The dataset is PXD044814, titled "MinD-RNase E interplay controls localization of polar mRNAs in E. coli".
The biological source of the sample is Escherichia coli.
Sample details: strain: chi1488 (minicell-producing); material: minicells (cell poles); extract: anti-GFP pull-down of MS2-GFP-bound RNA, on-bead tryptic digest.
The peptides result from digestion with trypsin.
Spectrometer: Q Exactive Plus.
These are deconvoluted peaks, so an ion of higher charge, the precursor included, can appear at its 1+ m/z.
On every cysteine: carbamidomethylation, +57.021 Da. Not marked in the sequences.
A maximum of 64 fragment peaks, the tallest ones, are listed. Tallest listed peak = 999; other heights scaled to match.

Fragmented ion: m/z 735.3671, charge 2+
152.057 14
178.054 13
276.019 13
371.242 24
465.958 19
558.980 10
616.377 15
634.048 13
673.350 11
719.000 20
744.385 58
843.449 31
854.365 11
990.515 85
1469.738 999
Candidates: {"STAGYFVANGMPVR": 0.90}
Modified residues: none
Formula: C65H100N18O19S
Calculated mass: 1468.7133 Da
Matched intensity: 16%
Backbone bonds with an ion: 5 of 13
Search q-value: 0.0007
Organism: Escherichia coli
Precursor neutral mass: 1468.720 Da
Fragment ions:
152.057 14 unknown
178.054 13 unknown
276.019 13 unknown
371.242 24 y3
465.958 19 unknown
558.980 10 unknown
616.377 15 unknown
634.048 13 unknown
673.350 11 y6
719.000 20 unknown
744.385 58 y7
843.449 31 y8
854.365 11 unknown
990.515 85 y9
1469.738 999 unknown